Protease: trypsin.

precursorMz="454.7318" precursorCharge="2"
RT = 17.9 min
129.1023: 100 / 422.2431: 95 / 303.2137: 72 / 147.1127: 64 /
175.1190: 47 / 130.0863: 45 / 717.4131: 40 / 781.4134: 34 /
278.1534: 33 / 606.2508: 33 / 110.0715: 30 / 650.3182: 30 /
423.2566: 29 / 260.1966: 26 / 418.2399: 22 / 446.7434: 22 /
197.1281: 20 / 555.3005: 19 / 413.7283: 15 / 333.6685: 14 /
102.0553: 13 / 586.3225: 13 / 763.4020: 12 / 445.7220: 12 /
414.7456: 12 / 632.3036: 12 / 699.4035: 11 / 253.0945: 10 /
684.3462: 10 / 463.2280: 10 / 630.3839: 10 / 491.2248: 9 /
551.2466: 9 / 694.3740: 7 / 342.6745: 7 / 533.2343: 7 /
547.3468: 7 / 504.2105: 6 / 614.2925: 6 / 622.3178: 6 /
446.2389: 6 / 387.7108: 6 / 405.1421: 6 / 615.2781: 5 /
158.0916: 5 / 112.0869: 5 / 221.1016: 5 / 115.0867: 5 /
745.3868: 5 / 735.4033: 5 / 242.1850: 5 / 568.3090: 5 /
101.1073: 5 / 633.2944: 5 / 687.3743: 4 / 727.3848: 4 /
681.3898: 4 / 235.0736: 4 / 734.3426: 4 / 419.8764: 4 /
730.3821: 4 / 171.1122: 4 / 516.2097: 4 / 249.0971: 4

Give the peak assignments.
| m/z | ion |
|---|---|
| 303.21 | y2 |
| 175.12 | y1 |
| 278.15 | y4++ |
| 606.25 | b5 |
| 110.07 | imm H |
| 418.24 | y3 |
| 197.13 | a2 |
| 555.30 | y4 |
| 333.67 | y5-H2O++ |
| 102.06 | imm E |
| 684.35 | y5 |
| 463.23 | a4 |
| 491.22 | b4 |
| 342.67 | y5++ |
| 158.09 | y1-NH3 |
| 112.09 | imm R-NH3 |
| 101.11 | imm K |
| 734.34 | b6 |

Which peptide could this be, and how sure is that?
[-17.0265]-QIEHDKR (confidence 0.98)